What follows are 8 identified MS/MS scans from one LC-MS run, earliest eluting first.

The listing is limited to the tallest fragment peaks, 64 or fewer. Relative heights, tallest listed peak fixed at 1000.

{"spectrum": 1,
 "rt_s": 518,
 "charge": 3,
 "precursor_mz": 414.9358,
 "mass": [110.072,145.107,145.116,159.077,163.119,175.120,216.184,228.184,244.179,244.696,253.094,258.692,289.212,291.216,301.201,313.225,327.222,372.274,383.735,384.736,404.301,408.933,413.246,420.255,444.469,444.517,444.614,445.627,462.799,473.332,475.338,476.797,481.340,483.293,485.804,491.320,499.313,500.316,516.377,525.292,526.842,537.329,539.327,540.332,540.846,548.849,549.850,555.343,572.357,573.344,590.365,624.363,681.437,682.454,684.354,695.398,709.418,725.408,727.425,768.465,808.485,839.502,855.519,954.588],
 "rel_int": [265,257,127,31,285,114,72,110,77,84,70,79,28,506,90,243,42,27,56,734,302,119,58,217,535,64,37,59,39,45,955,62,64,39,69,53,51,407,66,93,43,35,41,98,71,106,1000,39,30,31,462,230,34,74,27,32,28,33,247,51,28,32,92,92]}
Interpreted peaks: y1 at 291.22, y2 at 404.30, y3 at 475.34, y4 at 590.37, y5 at 727.43, y6++ at 500.32, b1 at 244.18, b2 at 516.38, b2++ at 258.69, b3++ at 327.22, b4 at 768.47, b4++ at 384.74, b5 at 839.50, b5++ at 420.26, b6++ at 476.80, y4-H2O at 572.36, y4-NH3 at 573.34, y5-H2O at 709.42, a1 at 216.18, precursor-H2O+++ at 408.93, internal HD at 253.09, internal K(itraq4)HD at 525.29, immonium H at 110.07, tag ion at 145.11
Rank 1: (itraq4)-VK(itraq4)HDALK(itraq4) (almost certain, 99%)
Theoretical neutral mass: 1241.7821 Da

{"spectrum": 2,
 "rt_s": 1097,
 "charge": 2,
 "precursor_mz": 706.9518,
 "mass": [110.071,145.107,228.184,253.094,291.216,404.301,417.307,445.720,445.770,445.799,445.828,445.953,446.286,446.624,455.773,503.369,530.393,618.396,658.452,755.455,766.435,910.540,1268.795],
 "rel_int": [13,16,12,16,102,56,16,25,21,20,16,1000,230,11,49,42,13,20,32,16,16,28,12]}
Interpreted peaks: y1 at 291.22, y2 at 404.30, y3 at 503.37, y4 at 618.40, y5 at 755.46, b1 at 417.31, b2 at 530.39, b3 at 658.45, b5 at 910.54, b5++ at 455.77, immonium H at 110.07, tag ion at 145.11
Rank 1: (itraq4)-K(itraq4)LQHDVLK(itraq4) (almost certain, 99%)
Theoretical neutral mass: 1411.8877 Da

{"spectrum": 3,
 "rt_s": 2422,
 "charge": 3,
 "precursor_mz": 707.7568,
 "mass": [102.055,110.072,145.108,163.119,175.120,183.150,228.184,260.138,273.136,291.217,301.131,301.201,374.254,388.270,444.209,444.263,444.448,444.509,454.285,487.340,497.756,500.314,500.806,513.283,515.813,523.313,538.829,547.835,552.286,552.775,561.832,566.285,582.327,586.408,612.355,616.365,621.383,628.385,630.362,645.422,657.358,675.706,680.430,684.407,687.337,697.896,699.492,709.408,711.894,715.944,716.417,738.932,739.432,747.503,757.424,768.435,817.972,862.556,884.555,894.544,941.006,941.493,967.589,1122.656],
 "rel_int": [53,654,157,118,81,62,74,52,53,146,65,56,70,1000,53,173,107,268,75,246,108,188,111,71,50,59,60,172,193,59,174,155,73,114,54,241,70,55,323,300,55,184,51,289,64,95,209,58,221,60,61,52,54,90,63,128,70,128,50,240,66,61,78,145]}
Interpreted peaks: y1 at 291.22, y2 at 388.27, y3 at 487.34, y4 at 586.41, y5 at 699.49, y6 at 862.56, y7++ at 500.31, y12++ at 738.93, y14+++ at 621.38, b1 at 260.14, b3 at 645.42, b6 at 884.56, b8 at 1122.66, b8++ at 561.83, b9++ at 630.36, b10++ at 711.89, b11++ at 768.44, b12++ at 817.97, b7-H2O at 967.59, internal HY-CO at 273.14, internal HY at 301.13, internal HYLV at 513.28, immonium H at 110.07, tag ion at 145.11, y12++ M+1 at 739.43
Rank 1: (itraq4)-DIK(itraq4)PAATHHYLVVPK(itraq4) (almost certain, 99%)
Theoretical neutral mass: 2120.2472 Da

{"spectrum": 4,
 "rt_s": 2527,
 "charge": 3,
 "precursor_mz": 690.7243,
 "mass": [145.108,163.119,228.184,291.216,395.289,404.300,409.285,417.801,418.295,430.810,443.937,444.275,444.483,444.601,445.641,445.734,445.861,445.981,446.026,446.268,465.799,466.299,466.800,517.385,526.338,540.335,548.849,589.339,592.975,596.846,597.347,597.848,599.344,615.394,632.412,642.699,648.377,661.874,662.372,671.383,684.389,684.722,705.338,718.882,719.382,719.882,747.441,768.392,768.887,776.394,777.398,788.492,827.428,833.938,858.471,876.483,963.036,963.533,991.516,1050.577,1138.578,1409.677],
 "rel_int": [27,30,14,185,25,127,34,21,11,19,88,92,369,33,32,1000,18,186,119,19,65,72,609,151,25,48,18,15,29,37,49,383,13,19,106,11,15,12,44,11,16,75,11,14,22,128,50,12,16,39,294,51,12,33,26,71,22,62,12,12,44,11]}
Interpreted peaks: y1 at 291.22, y2 at 404.30, y3 at 517.39, y4 at 632.41, y5 at 747.44, y6 at 876.48, y7 at 991.52, y8 at 1138.58, y11++ at 827.43, b3++ at 409.29, b4++ at 466.80, b5++ at 540.34, b6++ at 597.85, b7++ at 662.37, b8++ at 719.88, b9++ at 777.40, b10++ at 833.94, y6-H2O at 858.47, b6-NH3++ at 589.34, b9-H2O++ at 768.39, b9-NH3++ at 768.89, precursor-H2O+++ at 684.72, tag ion at 145.11
Rank 1: (itraq4)-K(itraq4)K(itraq4)QDFDEDDILK(itraq4) (almost certain, 99%)
Theoretical neutral mass: 2069.1492 Da

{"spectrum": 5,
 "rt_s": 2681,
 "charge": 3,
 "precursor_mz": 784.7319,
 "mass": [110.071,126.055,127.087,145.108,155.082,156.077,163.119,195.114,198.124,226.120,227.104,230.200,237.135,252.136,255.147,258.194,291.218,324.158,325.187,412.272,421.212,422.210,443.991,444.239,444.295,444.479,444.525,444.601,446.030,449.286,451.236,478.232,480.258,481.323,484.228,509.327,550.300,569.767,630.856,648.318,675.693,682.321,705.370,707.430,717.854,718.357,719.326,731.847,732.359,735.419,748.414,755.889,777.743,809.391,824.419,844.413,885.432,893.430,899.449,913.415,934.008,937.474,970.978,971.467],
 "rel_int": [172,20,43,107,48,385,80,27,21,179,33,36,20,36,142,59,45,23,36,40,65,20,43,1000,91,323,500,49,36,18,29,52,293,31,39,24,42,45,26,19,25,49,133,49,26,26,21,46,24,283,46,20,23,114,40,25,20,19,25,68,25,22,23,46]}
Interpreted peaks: y1 at 156.08, y2 at 255.15, y4 at 480.26, y6 at 705.37, y8 at 899.45, y15++ at 809.39, y18++ at 970.98, b1 at 258.19, b3 at 412.27, b4 at 509.33, b6 at 735.42, b14++ at 755.89, b15++ at 824.42, y2-H2O at 237.14, a1 at 230.20, a4 at 481.32, a6 at 707.43, internal GPP at 252.14, internal PPE at 324.16, internal PQV at 325.19, internal PPPE at 421.21, internal PQPQ at 451.24, internal PEPPG at 478.23, internal PQPQV at 550.30, immonium H at 110.07, tag ion at 145.11, internal PPPE M+1 at 422.21, y18++ M+1 at 971.47
Rank 1: (itraq4)-LGPPPEPPGGLC(cam)HGHPQPQVH (almost certain, 99%)
Theoretical neutral mass: 2351.1715 Da

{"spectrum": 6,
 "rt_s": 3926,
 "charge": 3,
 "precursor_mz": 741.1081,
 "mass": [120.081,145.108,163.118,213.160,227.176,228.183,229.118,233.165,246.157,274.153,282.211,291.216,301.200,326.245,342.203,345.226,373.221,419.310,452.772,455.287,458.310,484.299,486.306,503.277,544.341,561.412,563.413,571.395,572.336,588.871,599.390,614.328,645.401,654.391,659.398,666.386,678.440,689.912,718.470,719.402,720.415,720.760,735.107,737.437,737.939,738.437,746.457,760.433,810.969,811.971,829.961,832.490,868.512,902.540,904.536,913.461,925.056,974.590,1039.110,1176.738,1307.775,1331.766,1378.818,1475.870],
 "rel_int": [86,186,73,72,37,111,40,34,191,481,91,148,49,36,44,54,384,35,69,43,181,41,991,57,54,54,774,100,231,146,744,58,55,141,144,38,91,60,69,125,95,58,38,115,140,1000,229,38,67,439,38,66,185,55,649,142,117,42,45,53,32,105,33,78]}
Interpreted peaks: y1 at 291.22, y2 at 563.41, y2++ at 282.21, y3 at 678.44, y5 at 904.54, y5++ at 452.77, y6 at 1176.74, y6++ at 588.87, y7 at 1307.78, y7++ at 654.39, y8 at 1378.82, y8++ at 689.91, y9 at 1475.87, y9++ at 738.44, y10++ at 811.97, y11++ at 868.51, y12++ at 925.06, y13++ at 974.59, b1 at 274.15, b2 at 373.22, b3 at 486.31, b4 at 599.39, b5 at 746.46, b9++ at 659.40, b12++ at 829.96, a1 at 246.16, a2 at 345.23, a3 at 458.31, a4 at 571.40, a5 at 718.47, precursor-H2O+++ at 735.11, internal VL at 213.16, internal LL at 227.18, internal VLL at 326.25, internal PAMK(itraq4) at 572.34, internal K(itraq4)PED at 614.33, immonium F at 120.08, tag ion at 145.11
Rank 1: (itraq4)-EVLLFPAMK(itraq4)PEDK(itraq4)K(itraq4) (almost certain, 99%)
Theoretical neutral mass: 2220.3039 Da

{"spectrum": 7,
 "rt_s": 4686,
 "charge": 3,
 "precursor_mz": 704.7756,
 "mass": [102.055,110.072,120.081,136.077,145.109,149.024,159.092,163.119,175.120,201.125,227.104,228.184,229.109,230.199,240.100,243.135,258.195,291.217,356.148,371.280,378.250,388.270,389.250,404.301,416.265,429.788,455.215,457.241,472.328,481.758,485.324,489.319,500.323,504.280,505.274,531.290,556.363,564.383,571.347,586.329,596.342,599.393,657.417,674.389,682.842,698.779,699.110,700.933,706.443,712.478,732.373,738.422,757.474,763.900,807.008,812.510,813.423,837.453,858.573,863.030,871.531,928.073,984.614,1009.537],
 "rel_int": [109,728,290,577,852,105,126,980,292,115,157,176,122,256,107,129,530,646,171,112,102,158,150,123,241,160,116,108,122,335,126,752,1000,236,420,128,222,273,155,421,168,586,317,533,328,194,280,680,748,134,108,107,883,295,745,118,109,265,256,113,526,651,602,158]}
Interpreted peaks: y1 at 291.22, y3 at 489.32, y5 at 858.57, y5++ at 429.79, y7++ at 564.38, y9++ at 657.42, y10++ at 700.93, y11++ at 757.47, y12++ at 807.01, y13++ at 871.53, y14++ at 928.07, b1 at 258.20, b2 at 371.28, b3 at 500.32, b4 at 599.39, b5 at 712.48, b9++ at 571.35, b12++ at 812.51, a1 at 230.20, a3 at 472.33, precursor-H2O+++ at 698.78, precursor-NH3+++ at 699.11, internal LS at 201.13, internal LE at 243.14, immonium E at 102.06, tag ion at 145.11
Rank 1: (itraq4)-LLEVLSGERLPK(itraq4)PTK(itraq4) (almost certain, 99%)
Theoretical neutral mass: 2111.3043 Da

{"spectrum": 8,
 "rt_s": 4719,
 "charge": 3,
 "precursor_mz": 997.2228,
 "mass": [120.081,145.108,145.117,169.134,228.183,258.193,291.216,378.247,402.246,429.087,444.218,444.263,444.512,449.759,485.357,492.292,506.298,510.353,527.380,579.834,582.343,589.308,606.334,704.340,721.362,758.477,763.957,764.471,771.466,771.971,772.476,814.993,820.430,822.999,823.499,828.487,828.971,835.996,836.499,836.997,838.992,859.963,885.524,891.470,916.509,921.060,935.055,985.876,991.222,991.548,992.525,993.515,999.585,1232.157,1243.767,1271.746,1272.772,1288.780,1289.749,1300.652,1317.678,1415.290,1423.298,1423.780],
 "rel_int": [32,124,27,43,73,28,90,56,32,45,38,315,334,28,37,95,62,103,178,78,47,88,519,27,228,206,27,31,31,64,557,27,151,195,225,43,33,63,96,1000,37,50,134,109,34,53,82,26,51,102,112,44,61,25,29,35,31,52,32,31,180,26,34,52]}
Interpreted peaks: y1 at 291.22, y2 at 378.25, y3 at 492.29, y4 at 606.33, y5 at 721.36, y6 at 820.43, y7 at 891.47, y8 at 992.53, y11 at 1317.68, y13++ at 859.96, y14++ at 916.51, y20++ at 1232.16, b1 at 258.19, b3 at 527.38, b7++ at 449.76, b8++ at 506.30, b9++ at 579.83, b10 at 1271.75, b11++ at 772.48, b12++ at 837.00, b13++ at 885.52, b14++ at 935.06, b15++ at 999.59, y4-NH3 at 589.31, y5-NH3 at 704.34, y11-NH3 at 1300.65, b3-NH3 at 510.35, b11-NH3++ at 763.96, b12-NH3++ at 828.49, precursor-H2O+++ at 991.22, precursor-NH3+++ at 991.55, internal K(itraq4)E at 402.25, immonium F at 120.08, tag ion at 145.11, b11-NH3++ M+1 at 764.47, y8 M+1 at 993.52
Rank 1: (itraq4)-ILRPGGC(cam)LFLK(itraq4)EPVETAVDNNSK(itraq4) (almost certain, 99%)
Theoretical neutral mass: 2988.6432 Da

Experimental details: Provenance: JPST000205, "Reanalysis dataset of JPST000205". The material is from Homo sapiens. Quantitative proteomics comparing a metastatic clone of the colorectal cancer cell line HCT116 with its non-metastatic parent clone. Samples were iTRAQ 4-plex labelled (metastatic: 116/117. The sample: strain: HCT116; material: cells; health: colorectal cancer; itraq mix: metastatic clone (116, 117) vs non-metastatic parent clone (114, 115). The proteins underwent trypsin digestion. What were the spectra measured on? LTQ Orbitrap Velos.